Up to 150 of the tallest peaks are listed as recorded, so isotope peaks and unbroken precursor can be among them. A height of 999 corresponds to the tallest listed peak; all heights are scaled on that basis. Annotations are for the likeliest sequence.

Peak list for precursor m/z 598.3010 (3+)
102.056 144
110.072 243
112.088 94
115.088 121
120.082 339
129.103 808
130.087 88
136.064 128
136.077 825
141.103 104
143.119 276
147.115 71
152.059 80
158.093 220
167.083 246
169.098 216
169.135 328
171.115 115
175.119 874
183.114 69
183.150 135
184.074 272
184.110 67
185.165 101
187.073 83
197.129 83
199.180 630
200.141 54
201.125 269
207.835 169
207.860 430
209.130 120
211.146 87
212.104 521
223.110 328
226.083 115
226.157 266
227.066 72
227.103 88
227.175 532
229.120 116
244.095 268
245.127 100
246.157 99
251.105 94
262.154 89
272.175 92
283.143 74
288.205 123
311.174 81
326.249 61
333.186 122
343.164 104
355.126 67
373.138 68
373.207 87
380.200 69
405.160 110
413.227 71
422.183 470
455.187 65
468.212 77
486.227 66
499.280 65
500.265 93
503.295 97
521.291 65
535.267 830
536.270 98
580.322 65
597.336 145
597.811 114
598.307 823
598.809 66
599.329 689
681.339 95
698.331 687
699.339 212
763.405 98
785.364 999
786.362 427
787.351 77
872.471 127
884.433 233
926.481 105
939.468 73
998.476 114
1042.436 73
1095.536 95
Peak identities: 175.12 y1 +R, 262.15 y2 +S, 422.18 y3 +C[Carbamidomethyl], 535.27 y4 +I, 698.33 y5 +Y, 785.36 y6 +S, 884.43 y7 +V, 998.48 y8 +N, 1095.54 y9 +P, 227.18 b2 +IL, 326.25 b3 +V, 158.09 y1-NH3, 245.13 y2-NH3, 405.16 y3-NH3, 199.18 a2, 598.31 precursor+++, 184.11 internal PN-CO, 201.13 internal VE-CO, 212.10 internal PN, 223.11 internal SY-CO, 226.08 internal EN-H2O, 227.10 internal EP, 229.12 internal VE, 244.10 internal EN, 251.11 internal SY, 311.17 internal PNV, 343.16 internal VEN, 355.13 internal ENE-H2O, 373.14 internal ENE, 455.19 internal NEPN, 102.06 imm. E, 112.09 imm. R-NH3, 136.08 imm. Y, 536.27 y4 13C, 699.34 y5 13C, 786.36 y6 13C
What it could be:
* ILVENEPNVSYIC[Carbamidomethyl]SR (prob. 0.99)
PTMs: carbamidomethylation on C13
Monoisotopic mass: 1791.8825 Da
Mass error: -0.8 ppm
Explained intensity: 58%
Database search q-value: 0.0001
Protein's organism: Neurospora crassa
Observed mass: 1791.881 Da

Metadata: Sample organism: Neurospora crassa. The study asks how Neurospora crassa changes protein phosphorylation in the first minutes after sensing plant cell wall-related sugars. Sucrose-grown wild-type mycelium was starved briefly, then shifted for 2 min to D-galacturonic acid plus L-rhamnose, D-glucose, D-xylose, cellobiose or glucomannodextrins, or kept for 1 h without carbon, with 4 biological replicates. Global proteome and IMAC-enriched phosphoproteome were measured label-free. The digestion used trypsin. Source instrument: Q Exactive.